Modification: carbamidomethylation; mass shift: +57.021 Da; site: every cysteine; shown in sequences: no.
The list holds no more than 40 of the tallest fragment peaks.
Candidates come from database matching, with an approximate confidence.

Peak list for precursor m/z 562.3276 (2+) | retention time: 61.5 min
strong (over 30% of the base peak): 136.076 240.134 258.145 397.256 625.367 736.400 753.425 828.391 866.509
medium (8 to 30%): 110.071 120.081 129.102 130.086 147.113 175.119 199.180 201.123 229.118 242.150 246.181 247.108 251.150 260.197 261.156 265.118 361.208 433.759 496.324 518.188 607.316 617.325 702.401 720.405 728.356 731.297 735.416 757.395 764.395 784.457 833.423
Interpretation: GSILQEVHLK
Confidence in the match: almost certain, 99%
Chemical formula: C50H86N14O15
Monoisotopic mass: 1122.6397 Da
Precursor mass error: +0.8 ppm
Cleavages seen: 7 of 9
Protein's organism: Mus musculus
Residues the ladder does not order: G1-I3
Assigned peaks:
y7 866.509
y6 753.425
b3-H2O 240.134
y5 625.367
y6-NH3 736.400
b3 258.145
y3 397.256
y1 147.113
y4 496.324
y7(2+) 433.759
y1-H2O 129.102
H immonium 110.071
y6-H2O 735.416
int. LQ 242.150
y2 260.197
int. HL 251.150
y1-NH3 130.086
int. SI 201.123
int. EV 229.118

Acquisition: The sample derives from Mus musculus. Conditions of this sample: strain: Min6; material: pancreatic beta cell line cells; treatment: anti-Flag pull-down; extract: Flag immunoprecipitation eluate. Digested with trypsin. The peptide ions were fragmented by HCD; the mass spectrometer was Orbitrap Fusion Lumos.